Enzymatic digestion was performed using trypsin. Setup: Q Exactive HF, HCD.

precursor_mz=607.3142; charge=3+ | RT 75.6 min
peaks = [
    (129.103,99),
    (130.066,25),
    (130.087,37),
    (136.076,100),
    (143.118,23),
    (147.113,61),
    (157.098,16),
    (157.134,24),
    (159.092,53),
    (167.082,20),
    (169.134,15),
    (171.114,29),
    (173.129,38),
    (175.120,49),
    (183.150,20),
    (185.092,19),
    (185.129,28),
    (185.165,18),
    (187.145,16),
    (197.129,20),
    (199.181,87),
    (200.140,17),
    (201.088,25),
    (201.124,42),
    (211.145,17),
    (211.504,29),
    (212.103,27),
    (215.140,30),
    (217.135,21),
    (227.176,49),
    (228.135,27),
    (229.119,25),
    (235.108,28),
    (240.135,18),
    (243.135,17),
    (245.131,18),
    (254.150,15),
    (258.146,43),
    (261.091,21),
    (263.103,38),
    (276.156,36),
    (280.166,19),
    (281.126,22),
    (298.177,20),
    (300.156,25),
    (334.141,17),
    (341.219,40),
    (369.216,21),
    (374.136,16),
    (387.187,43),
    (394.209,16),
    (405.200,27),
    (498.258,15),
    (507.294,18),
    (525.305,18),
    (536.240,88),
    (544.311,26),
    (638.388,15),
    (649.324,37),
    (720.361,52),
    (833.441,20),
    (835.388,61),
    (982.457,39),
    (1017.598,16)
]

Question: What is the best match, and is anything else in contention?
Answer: IINPSLAEFDAIMEEK
Confidence: very high, 99%

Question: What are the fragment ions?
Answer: 129.103 -> y1-18, 536.240 -> y4, 199.181 -> a2, 835.388 -> y7, 147.113 -> y1, 720.361 -> y6, 227.176 -> b2, 258.146 -> y2-18, 387.187 -> y3-18, 341.219 -> b3, 982.457 -> y8, 130.087 -> y1-17, 649.324 -> y5, 276.156 -> y2, 405.200 -> y3, 300.156 -> int. DAI, 369.216 -> int. PSLA, 298.177 -> int. PSL, 280.166 -> int. PSL-18, 507.294 -> b5-18, 525.305 -> b5, 334.141 -> int. FDA, 638.388 -> b6, 498.258 -> int. PSLAE